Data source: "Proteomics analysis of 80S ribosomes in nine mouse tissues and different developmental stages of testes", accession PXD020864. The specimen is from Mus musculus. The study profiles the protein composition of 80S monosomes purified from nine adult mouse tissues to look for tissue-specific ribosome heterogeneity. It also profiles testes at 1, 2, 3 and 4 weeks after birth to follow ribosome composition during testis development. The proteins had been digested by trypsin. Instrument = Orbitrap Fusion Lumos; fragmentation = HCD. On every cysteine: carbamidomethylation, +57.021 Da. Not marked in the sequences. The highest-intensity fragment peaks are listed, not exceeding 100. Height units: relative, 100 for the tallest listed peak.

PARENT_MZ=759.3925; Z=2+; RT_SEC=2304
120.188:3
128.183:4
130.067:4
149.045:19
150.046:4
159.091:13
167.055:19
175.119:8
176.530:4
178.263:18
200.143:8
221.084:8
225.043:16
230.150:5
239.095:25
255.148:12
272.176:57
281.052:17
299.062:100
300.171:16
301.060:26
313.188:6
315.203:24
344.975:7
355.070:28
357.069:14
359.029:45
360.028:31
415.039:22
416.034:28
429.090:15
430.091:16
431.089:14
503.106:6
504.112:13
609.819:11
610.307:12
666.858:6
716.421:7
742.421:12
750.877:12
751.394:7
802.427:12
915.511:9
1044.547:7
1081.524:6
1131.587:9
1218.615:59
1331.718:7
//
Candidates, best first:
* WLSSEIEETKPAK (0.99)
Modified residues: none
Elemental formula: C68H108N16O23
Theoretical neutral mass: 1516.7773 Da
Precursor error: -4.5 ppm
Explained intensity: 29%
Cleavages seen: 7 of 12
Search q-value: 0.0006
From protein: NADH dehydrogenase [ubiquinone] 1 alpha subcomplex subunit 9, mitochondrial (Ndufa9, Q9DC69)
Neutral mass: 1516.770 Da
Assignments: immonium W 159.09; a2 272.18; b2 300.17; y3 315.20; y11(2+) 609.82; parent-NH3(2+) 750.88; y7 802.43; y8 915.51; y9 1044.55; y10 1131.59; y11 1218.62; y12 1331.72